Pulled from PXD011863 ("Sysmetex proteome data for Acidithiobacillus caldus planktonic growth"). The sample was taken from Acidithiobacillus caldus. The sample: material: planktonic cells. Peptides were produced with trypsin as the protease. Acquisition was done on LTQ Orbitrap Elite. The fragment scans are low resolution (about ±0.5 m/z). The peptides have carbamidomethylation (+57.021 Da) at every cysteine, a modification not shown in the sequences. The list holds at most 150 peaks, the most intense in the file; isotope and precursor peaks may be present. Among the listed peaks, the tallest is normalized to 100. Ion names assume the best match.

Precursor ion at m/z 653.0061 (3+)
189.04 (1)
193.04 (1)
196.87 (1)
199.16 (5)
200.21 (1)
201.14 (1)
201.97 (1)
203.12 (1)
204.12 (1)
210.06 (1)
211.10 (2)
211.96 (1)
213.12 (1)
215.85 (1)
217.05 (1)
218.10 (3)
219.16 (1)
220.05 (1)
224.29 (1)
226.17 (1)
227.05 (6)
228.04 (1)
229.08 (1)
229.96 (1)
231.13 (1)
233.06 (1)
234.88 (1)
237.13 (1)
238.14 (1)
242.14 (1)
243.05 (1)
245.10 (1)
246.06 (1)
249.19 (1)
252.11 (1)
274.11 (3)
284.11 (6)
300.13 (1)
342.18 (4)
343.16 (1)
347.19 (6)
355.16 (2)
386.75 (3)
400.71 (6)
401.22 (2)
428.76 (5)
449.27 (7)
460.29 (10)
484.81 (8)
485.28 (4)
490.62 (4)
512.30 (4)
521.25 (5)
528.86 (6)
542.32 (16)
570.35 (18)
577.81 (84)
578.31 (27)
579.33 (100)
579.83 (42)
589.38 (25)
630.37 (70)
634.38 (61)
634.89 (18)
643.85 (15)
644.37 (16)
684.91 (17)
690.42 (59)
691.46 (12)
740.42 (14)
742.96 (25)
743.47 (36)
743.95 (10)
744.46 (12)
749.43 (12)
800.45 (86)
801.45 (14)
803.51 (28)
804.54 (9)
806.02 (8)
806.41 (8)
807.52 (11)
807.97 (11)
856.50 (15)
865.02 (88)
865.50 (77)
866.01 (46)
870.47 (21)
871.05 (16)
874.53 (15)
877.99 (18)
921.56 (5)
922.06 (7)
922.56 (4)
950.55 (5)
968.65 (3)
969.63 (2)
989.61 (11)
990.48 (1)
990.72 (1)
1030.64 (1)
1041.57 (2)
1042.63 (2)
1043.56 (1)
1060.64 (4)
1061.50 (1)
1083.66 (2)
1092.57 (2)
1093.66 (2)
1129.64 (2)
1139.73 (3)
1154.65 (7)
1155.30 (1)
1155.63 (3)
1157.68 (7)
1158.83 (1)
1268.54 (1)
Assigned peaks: 218.10 y2, 274.11 b3, 347.19 y3, 400.71 b8++, 449.27 b9++, 460.29 y4, 484.81 b10++, 542.32 b11++, 570.35 y11-H2O++, 577.81 b12++, 579.33 y11++, 589.38 y5, 634.38 b13++, 684.91 b14++, 690.42 y6, 691.46 y6 isotope, 740.42 b15-H2O++, 749.43 b15++, 800.45 b8, 801.45 b8 isotope, 803.51 y7, 804.54 y7 isotope, 806.02 b16++, 856.50 y8-H2O, 870.47 b17++, 874.53 y8, 877.99 y17++, 950.55 b10-H2O, 968.65 b10, 969.63 b10 isotope, 989.61 y9, 990.48 y9 isotope, 1042.63 y10-H2O, 1043.56 y10-H2O isotope, 1060.64 y10, 1061.50 y10 isotope, 1139.73 y11-H2O, 1154.65 b12, 1157.68 y11, 1158.83 y11 isotope
Call: AMAARGEIPADALTEIEAK - 99%
Calculated mass: 1955.9986 Da
Precursor error: -1.1 ppm
Explained intensity: 53%
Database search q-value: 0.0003
Source protein: Adenylosuccinate lyase (BAE27_00710, A0A1E7YVW9)